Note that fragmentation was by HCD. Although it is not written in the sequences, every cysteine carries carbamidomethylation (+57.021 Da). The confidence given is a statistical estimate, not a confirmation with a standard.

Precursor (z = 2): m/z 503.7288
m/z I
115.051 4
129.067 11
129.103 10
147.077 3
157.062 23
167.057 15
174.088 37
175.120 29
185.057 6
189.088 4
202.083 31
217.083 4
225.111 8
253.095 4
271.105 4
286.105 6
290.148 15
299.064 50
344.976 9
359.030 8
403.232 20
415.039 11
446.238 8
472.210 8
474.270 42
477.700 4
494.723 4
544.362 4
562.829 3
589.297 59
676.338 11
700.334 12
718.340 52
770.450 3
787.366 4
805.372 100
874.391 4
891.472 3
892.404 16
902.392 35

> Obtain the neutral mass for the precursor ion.
(m/z − 1.00728) × 2 = 1005.443 Da.

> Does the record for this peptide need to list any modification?
No, none to report.

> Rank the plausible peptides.
NSSEDALDR
Conf.: 99%

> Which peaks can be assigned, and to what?
174.088: a2, 175.120: y1, 185.057: b2-NH3, 189.088: int SE-CO, 202.083: b2, 217.083: int SE, 271.105: b3-H2O, 290.148: y2, 403.232: y3, 474.270: y4, 494.723: p-H2O++, 589.297: y5, 700.334: y6-H2O, 718.340: y6, 787.366: y7-H2O, 805.372: y7, 874.391: y8-H2O, 892.404: y8

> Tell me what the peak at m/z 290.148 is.
m/z 290.148 = y2; the last 2 residues (DR), charge 1+.

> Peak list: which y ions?
y1, y2, y3, y4, y5, y6, y7 and y8.

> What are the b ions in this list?
b2.

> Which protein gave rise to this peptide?
Sodium/hydrogen exchanger 6 (SLC9A6, Q92581), residues 655 to 663.